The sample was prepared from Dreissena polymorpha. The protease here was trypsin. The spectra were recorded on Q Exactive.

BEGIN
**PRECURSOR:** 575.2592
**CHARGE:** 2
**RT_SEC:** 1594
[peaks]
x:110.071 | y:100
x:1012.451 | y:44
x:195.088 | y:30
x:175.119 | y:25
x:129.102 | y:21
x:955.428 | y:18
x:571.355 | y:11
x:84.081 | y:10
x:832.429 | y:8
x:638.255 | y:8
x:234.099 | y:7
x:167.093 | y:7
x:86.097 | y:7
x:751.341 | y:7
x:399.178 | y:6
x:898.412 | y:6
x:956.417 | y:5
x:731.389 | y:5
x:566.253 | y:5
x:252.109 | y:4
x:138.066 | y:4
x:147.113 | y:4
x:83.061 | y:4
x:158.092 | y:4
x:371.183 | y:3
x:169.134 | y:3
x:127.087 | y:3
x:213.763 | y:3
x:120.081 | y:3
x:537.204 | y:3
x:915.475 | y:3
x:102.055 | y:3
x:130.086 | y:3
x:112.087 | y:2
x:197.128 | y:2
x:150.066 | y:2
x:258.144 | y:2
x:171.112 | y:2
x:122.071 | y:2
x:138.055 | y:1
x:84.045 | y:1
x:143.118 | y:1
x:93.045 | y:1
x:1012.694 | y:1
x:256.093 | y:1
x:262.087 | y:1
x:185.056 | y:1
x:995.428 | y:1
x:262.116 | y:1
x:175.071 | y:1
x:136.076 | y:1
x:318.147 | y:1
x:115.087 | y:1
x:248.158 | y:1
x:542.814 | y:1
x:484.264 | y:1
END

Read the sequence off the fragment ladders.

Precursor m/z 575.2592, charge 2+, neutral mass 1148.504 Da.

y series | from C-terminus | start H2O + H+ (19.018):
y1 175.119: +156.101 = R
y 537.204: +362.085 = an unassigned stretch
y 638.255: +101.051 = T
y 751.341: +113.086 = L/I
y 898.412: +147.071 = F
y 955.428: +57.016 = G
y 1012.451: +57.023 = G
Step from the last y ion to MH+: 137.06 = H

Reading the b ions from the N-terminus, with a proton (1.007) as the start:
b2 195.088: +194.081 = a gap, perhaps G + H
b3 252.109: +57.021 = G
b4 399.178: +147.069 = F

Together the steps give HGGFLT[gap 362.085]R, with each open stretch written as its mass. L is written for L/I.

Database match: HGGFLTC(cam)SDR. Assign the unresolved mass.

C(cam)SD weighs 362.090, for the gap of 362.085.
The peptide's calculated mass is 1148.503 Da.

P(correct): 99%
Peak annotations: y1 175.119, y4 537.204, y5 638.255, y6 751.341, y7 898.412, y8 955.428, y9 1012.451, b2 195.088, b3 252.109, b4 399.178, y1-NH3 158.092, y9-NH3 995.428, b3-H2O 234.099, a2 167.093, a4 371.183, precursor-H2O++ 566.253, int. TC(cam) 262.087, int. GGF 262.116, immonium L/I 86.097, immonium H 110.071, immonium R-NH3 112.087, immonium F 120.081
Likely also present: VAM(ox)TC(cam)PVVTR (2+), giving b2 171.112, b3 318.147, y5 571.355, y6 731.389, y7 832.429